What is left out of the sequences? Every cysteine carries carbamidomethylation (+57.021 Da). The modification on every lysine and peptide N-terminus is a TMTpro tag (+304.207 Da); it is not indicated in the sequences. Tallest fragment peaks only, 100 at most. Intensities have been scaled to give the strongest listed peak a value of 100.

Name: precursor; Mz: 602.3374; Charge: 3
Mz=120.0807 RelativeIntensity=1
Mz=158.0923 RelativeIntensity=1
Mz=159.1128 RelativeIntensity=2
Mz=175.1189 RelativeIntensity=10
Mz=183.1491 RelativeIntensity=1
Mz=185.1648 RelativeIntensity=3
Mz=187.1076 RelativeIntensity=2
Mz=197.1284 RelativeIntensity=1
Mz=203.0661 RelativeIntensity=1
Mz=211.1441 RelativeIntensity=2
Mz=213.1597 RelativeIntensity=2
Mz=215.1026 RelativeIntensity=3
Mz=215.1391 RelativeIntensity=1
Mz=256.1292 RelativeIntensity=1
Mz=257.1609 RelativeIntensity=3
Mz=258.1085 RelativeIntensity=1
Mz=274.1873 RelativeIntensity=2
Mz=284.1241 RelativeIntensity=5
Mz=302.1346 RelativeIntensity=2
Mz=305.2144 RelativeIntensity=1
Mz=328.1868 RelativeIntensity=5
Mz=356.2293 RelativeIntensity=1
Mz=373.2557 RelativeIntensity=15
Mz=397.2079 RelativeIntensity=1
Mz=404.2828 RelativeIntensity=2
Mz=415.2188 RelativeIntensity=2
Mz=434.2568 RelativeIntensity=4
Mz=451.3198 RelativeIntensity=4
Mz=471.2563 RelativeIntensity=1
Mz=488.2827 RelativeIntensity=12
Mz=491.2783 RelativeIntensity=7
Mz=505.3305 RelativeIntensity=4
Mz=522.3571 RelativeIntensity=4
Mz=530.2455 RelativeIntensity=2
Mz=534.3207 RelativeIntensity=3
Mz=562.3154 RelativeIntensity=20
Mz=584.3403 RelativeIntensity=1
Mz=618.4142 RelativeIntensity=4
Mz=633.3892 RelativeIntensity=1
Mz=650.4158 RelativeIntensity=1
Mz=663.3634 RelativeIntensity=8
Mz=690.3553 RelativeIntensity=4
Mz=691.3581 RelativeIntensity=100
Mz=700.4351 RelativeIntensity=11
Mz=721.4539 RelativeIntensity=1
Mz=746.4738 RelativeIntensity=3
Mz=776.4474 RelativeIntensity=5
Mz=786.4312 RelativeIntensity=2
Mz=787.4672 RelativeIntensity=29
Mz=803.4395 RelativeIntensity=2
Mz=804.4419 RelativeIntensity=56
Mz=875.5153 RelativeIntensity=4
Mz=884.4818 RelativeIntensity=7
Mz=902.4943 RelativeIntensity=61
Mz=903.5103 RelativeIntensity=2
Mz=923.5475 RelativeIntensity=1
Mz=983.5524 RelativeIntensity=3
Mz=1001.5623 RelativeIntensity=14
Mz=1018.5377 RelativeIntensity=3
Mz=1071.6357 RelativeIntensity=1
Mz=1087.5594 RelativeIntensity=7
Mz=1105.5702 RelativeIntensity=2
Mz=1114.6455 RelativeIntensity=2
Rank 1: EGAELVDSVLDVVR
ID confidence: very strong
Chemical formula: C72[13C]7H134N18[15N]2O27
Theoretical neutral mass: 1803.9903 Da
Matched intensity: 91%
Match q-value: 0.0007
Residues whose order the peaks leave open: V9-L10
Annotated peaks:
* 691.3581 = b(4)
* 902.4943 = y(8)
* 804.4419 = b(5)
* 787.4672 = y(7)
* 562.3154 = b(3)
* 373.2557 = y(3)
* 1001.5623 = y(9)
* 488.2827 = y(4)
* 700.4351 = y(6)
* 175.1189 = y(1)
* 663.3634 = a(4)
* 491.2783 = b(2)
* 884.4818 = y(8)-H2O
* 1087.5594 = b(8)-H2O
* 284.1241 = int(VDS-H2O)
* 776.4474 = a(5)
* 328.1868 = int(LVD)
* 875.5153 = a(6)
* 434.2568 = b(1)
* 215.1026 = int(VD)
* 257.1609 = y(2)-NH3
* 534.3207 = a(3)
* 185.1648 = int(LV-CO)
* 983.5524 = y(9)-H2O
* 1018.5377 = b(7)
* 187.1076 = int(SV)
* 274.1873 = y(2)
* 159.1128 = int(SV-CO)
* 302.1346 = int(VDS)
* 415.2188 = int(LVDS)
* 1114.6455 = y(10)
* 213.1597 = int(LV)
* 786.4312 = b(5)-H2O
* 1105.5702 = b(8)
* 903.5103 = b(6)
* 471.2563 = y(4)-NH3
* 203.0661 = int(DS)
* 305.2144 = cleaved tag
* 158.0923 = y(1)-NH3
* 258.1085 = int(GAE)
* 356.2293 = y(3)-NH3
* 584.3403 = y(5)-NH3

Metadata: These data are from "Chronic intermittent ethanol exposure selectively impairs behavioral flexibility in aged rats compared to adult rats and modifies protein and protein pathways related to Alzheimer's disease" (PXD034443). The sample derives from Rattus norvegicus. Sample conditions: material: hippocampus; time: aged (70 weeks old at start); tmt mix: ethanol gavage and water gavage rats; fraction: 20. The proteins were cleaved with trypsin. Instrument | Q Exactive HF.